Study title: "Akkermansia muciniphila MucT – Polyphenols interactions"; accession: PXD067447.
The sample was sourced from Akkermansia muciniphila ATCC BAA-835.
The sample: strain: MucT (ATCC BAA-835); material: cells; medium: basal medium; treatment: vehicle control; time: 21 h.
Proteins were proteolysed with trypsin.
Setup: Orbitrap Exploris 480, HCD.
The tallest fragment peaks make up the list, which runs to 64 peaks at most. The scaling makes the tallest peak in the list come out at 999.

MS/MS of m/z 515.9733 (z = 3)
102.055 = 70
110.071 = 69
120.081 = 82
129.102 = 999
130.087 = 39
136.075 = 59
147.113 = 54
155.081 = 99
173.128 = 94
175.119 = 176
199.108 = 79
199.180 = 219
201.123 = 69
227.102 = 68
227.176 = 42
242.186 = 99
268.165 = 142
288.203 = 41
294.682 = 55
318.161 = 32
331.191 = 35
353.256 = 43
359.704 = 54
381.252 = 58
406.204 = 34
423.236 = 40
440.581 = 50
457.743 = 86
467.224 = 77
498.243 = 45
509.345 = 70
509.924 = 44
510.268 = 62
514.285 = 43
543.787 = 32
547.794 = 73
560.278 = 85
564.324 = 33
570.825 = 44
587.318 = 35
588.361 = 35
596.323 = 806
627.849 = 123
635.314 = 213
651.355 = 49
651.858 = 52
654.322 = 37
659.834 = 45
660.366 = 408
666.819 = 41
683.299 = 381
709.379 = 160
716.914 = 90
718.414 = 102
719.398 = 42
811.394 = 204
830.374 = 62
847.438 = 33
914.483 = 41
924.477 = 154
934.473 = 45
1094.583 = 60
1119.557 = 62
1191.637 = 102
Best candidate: ILKPGILKSEYER
How sure: firm, 99%
Molecular formula: C71H120N18O20 | Precursor error: +3.5 ppm | Intensity explained: 51% | Bonds covered: 10 of 12 | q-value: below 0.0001 | Protein match: Xaa-Pro aminopeptidase (Amuc_1106, B2UR47) | Neutral mass: 1544.898 Da | Stretches of unproven order: S9-E10, Y11-E12
Marked peaks: imm. E (102.055), imm. Y (136.075), int PG (155.081), y1 (175.119), a2 (199.180), b2 (227.176), int LK (242.186), int PGI (268.165), int PGIL (381.252), y6++ (406.204), y11+++ (440.581), y3 (467.224), b5 (509.345), y9++ (547.794), y10-H2O++ (587.318), y10++ (596.323), y11-NH3++ (651.858), y11++ (660.366), y5 (683.299), y12++ (716.914), y6 (811.394), y7 (924.477), y9 (1094.583), y10 (1191.637)